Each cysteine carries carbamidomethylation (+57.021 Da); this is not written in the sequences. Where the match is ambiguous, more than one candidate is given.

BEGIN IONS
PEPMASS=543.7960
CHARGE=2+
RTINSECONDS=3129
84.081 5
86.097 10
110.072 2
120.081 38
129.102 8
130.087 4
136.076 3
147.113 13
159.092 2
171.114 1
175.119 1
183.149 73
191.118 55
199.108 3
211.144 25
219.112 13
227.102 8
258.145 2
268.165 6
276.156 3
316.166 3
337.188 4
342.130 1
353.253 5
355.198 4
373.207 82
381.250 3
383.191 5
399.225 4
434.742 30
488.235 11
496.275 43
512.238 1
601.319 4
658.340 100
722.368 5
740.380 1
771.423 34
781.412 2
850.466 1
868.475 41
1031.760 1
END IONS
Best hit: AFPIGIDPEK (99%)
PTMs: none | Chemical formula: C51H79N11O15 | Error: +1.6 ppm | Bonds covered: 8 of 9 | Species: Sordaria macrospora | Order not fixed by the main ion series: A1-F2
Peaks accounted for:
y6: 658.340
y3: 373.207
internal-PI-CO: 183.149
a2: 191.118
internal-PIGID: 496.275
y8: 868.475
F immonium: 120.081
y7: 771.423
y8^2: 434.742
internal-PI: 211.144
b2: 219.112
y1: 147.113
y4: 488.235
L/I immonium: 86.097
y1-H2O: 129.102
internal-PE: 227.102
internal-PIG: 268.165
internal-GIDP: 383.191
K-NH3 immonium: 84.081
internal-IGID: 399.225
y5: 601.319
y1-NH3: 130.087
y3-H2O: 355.198
y2: 276.156
internal-PIGI: 381.250
internal-PE-CO: 199.108
b3: 316.166
y2-H2O: 258.145
internal-IG: 171.114
y8-H2O: 850.466
internal-DPE: 342.130

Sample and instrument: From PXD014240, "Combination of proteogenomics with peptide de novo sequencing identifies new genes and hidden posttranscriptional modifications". Sample species: Sordaria macrospora. Sample details: strain: R19027 (wild type); genotype: wild type; genome: PRJNA391581; material: mycelium; time: 7 days; medium: BMM liquid medium; method: trypsin digestion, pH 8. The protein sample was treated with trypsin for digestion.